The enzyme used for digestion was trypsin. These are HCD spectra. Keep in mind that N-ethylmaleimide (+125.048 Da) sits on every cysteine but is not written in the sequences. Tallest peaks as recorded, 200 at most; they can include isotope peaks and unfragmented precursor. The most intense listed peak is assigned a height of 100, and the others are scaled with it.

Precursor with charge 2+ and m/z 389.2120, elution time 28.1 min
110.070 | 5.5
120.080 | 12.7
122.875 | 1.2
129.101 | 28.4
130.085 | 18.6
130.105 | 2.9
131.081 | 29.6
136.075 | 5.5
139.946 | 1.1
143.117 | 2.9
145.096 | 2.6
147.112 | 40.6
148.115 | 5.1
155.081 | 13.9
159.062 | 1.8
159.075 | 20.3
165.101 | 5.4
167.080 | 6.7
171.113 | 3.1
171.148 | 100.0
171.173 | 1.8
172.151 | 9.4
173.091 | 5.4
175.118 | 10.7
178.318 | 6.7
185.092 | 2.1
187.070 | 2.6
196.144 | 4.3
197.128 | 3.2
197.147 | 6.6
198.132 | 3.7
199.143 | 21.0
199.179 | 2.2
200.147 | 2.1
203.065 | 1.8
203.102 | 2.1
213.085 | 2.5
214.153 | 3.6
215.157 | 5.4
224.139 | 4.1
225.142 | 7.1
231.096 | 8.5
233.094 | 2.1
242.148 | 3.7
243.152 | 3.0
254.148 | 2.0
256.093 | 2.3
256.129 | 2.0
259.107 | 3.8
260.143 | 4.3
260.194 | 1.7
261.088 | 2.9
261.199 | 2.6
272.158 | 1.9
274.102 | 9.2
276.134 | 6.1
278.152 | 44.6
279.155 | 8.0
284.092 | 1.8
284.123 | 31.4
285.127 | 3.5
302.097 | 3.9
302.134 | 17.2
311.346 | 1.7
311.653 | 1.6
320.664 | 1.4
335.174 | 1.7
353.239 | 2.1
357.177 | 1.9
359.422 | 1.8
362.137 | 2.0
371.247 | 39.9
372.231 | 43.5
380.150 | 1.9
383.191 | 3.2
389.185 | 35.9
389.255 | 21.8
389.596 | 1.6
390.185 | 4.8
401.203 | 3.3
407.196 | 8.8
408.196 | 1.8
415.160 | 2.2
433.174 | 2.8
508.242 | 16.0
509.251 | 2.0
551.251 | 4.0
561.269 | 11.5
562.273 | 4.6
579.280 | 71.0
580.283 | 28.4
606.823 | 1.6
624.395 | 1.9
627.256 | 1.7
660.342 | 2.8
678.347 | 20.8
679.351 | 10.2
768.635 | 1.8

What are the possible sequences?
VVATEMK [high, 99%]

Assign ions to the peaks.
129.10: y1-H2O, 130.09: y1-NH3, 130.11: y1-H2O M+1, 143.12: int(VA-CO), 145.10: int(AT-CO), 147.11: y1, 148.12: y1 M+1, 155.08: int(AT-H2O), 171.11: int(VA), 171.15: a2, 172.15: a2 M+1, 173.09: int(AT), 199.14: b2, 200.15: b2 M+1, 203.10: int(TE-CO), 213.09: int(TE-H2O), 231.10: int(TE), 233.09: int(EM-CO), 254.15: int(VAT-H2O), 260.14: y2-H2O, 261.09: int(EM), 272.16: int(VAT), 278.15: y2, 279.16: y2 M+1, 284.12: int(ATE-H2O), 285.13: int(ATE-H2O) M+1, 302.13: int(ATE), 362.14: int(TEM), 389.19: y3-H2O, 390.19: y3-H2O M+1, 401.20: int(VATE), 407.20: y3, 408.20: y3 M+1, 433.17: int(ATEM), 508.24: y4, 561.27: y5-H2O, 562.27: y5-H2O M+1, 579.28: y5, 580.28: y5 M+1, 660.34: y6-H2O, 678.35: y6, 679.35: y6 M+1

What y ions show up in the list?
y1, y2, y3, y4, y5 and y6.

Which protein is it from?
Eukaryotic translation initiation factor 3 subunit D (Rt10032_c18g6090, A0A511KNX1, Rhodotorula toruloides), residues 488 to 494; number of other genes with the same peptide: 2.